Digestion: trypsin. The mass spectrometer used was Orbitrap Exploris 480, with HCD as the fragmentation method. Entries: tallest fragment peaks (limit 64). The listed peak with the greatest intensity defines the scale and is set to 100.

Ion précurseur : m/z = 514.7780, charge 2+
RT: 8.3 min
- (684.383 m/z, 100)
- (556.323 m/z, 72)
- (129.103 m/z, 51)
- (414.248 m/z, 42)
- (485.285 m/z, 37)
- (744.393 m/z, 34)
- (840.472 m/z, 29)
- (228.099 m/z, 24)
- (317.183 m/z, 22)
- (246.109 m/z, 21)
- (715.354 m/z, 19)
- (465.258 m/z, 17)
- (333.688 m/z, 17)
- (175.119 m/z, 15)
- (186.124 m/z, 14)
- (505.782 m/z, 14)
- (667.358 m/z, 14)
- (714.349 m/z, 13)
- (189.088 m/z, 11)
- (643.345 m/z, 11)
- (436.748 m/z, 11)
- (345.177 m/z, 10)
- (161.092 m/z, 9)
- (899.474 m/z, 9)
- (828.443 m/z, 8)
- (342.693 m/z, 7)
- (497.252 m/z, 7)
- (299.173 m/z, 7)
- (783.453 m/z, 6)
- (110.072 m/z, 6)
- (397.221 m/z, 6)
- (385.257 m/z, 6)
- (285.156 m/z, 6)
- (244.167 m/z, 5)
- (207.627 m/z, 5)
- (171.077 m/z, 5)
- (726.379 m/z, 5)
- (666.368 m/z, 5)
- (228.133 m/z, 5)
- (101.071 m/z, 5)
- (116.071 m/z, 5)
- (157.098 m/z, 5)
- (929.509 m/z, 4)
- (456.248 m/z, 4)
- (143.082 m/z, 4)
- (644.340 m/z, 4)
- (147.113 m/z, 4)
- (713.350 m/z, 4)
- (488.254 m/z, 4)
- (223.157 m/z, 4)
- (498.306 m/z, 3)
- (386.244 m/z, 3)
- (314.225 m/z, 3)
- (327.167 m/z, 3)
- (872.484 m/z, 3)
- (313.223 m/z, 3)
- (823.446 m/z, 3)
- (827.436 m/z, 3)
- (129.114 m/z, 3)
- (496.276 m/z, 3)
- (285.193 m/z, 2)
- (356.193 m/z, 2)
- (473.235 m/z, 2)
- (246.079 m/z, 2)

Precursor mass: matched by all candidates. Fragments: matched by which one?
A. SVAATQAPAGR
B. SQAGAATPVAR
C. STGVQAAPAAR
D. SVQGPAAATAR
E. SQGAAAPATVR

C, that is, STGVQAAPAAR. Matches (b and y ions) = 2 for A, 1 for B, 12 for C, 1 for D and 1 for E.

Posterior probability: 0.90
Labelled peaks:
mz,ion
101.071,imm Q
129.103,internal-GV-CO
129.114,imm R
143.082,internal-AA
157.098,internal-GV
161.092,a(2)
171.077,b(2)-H2O
175.119,y(1)
189.088,b(2)
228.099,b(3)-H2O
228.133,internal-VQ
246.109,b(3)
285.156,internal-GVQ
299.173,internal-VQA
317.183,a(4)
327.167,b(4)-H2O
342.693,y(7)^2
345.177,b(4)
356.193,internal-GVQA
397.221,y(4)-NH3
414.248,y(4)
473.235,b(5)
485.285,y(5)
556.323,y(6)
667.358,y(7)-NH3
684.383,y(7)
783.453,y(8)
823.446,y(9)-NH3
840.472,y(9)